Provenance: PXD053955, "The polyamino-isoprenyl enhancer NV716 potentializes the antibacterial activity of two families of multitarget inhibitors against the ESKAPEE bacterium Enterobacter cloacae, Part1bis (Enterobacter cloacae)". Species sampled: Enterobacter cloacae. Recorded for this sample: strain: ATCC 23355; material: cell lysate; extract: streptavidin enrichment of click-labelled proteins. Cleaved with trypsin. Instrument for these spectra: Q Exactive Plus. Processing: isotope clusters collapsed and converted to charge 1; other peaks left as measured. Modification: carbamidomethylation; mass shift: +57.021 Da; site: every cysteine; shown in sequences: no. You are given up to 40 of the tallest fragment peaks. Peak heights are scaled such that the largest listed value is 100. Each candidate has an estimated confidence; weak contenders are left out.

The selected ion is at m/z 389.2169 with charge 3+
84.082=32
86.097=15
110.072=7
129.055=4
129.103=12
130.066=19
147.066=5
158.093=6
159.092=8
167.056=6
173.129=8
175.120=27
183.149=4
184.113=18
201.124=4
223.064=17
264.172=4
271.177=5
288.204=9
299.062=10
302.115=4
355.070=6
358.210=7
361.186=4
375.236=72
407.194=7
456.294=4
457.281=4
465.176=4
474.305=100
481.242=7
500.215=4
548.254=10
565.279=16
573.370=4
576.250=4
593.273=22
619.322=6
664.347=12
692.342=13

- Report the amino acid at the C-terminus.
  Arginine [R].

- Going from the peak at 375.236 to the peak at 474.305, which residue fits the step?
  Subtraction gives 99.069, which matches the residue mass of valine (V) (99.068).

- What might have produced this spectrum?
  KYDWVVSLR (confidence 99%)

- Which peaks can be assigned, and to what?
  y1: 175.120
y2: 288.204
y3: 375.236
y4: 474.305
y5: 573.370
b3: 407.194
b4: 593.273
b5: 692.342
y1-NH3: 158.093
y2-NH3: 271.177
y3-NH3: 358.210
y4-H2O: 456.294
y4-NH3: 457.281
b4-NH3: 576.250
a2: 264.172
a4: 565.279
a5: 664.347
internal-SL-CO: 173.129
internal-SL: 201.124
internal-DW: 302.115
internal-YDW: 465.176
imm K-NH3: 84.082
imm L/I: 86.097
imm W: 159.092